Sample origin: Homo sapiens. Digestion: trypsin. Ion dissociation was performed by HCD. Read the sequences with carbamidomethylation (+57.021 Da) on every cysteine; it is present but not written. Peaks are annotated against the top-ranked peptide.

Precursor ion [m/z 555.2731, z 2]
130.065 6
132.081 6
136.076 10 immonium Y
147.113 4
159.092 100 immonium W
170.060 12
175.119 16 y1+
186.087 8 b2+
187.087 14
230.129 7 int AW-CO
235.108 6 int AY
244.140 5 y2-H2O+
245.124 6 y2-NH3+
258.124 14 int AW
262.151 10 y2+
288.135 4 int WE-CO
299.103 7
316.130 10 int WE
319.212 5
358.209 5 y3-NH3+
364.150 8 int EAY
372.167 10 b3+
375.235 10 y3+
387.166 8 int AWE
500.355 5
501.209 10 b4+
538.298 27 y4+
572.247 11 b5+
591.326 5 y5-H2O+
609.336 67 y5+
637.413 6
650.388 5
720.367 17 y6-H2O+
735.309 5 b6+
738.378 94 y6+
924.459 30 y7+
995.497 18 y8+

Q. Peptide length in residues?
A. 9 residues.

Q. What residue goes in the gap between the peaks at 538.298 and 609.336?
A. Gap 71.038: alanine (A), residue mass 71.037.

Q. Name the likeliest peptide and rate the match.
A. [Carbamyl]-AAWEAYLSR
Posterior probability: 0.99